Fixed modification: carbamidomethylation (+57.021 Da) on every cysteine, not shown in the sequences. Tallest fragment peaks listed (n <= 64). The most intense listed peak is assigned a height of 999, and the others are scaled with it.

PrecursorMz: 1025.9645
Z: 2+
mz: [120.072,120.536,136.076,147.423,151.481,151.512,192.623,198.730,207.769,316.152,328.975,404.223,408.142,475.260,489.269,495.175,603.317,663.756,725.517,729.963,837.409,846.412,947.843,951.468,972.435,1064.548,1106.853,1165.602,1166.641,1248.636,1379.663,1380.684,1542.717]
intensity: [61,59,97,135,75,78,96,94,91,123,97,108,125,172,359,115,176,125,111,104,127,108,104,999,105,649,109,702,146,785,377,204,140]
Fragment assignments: 404.223: y(3) +TQR, 475.260: y(4) +A, 603.317: y(5) +Q, 837.409: y(7) +SF, 951.468: y(8) +N, 1064.548: y(9) +L, 1165.602: y(10) +T, 316.152: b(3) +LSD, 1379.663: y(12)-CH4SO, 408.142: internal-DEY, 136.076: Y immonium
Suggested sequence: LSDEYM[+15.9949]MTLNSFQATQR
Confidence in the match: 55%
Competing matches: LSDEYMM[+15.9949]TLNSFQATQR, probability 40%
The site of the modification is ambiguous.
Precursor neutral mass: 2049.914 Da

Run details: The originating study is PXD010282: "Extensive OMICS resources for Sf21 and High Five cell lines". Species in the dataset: Spodoptera frugiperda and Trichoplusia ni. Sample details: strain: High Five; material: cells; extract: tryptic peptides, high pH reversed-phase prefractionated; method: MaxQuant Andromeda peak list, HCD FTMS. Proteins were digested with trypsin. Charge deconvolution was applied to those fragments whose charge was readable.